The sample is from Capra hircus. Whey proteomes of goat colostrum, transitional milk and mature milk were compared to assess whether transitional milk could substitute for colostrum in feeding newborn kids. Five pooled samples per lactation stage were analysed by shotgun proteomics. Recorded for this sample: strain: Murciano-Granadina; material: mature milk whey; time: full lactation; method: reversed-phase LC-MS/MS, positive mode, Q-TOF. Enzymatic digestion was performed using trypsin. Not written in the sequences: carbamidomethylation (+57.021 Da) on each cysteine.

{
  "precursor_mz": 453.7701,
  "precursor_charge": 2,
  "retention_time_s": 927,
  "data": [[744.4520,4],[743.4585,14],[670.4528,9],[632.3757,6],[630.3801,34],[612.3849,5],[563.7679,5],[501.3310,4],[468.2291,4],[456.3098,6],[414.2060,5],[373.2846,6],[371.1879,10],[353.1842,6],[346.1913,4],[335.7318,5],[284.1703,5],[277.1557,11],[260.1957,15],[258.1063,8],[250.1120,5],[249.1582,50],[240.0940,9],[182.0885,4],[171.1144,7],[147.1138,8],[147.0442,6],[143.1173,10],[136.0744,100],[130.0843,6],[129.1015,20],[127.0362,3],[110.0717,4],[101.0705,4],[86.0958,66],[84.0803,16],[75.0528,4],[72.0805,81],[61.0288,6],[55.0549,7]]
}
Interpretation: YLEQLLK
ID confidence: very strong
Elemental formula: C43H71N9O12; Theoretical neutral mass: 905.5222 Da; Precursor error: +3.8 ppm; Intensity explained: 62%; Termini: one end was not made by the enzyme; Residues the ladder does not order: none
Assignments: imm(K-NH3) (84.08) | imm(L/I) (86.10) | imm(Q) (101.07) | y1-H2O (129.10) | y1-NH3 (130.08) | imm(Y) (136.07) | y1 (147.11) | a2 (249.16) | internal-EQ (258.11) | y2 (260.20) | b2 (277.16) | y3 (373.28) | y4 (501.33) | y5 (630.38) | y6 (743.46)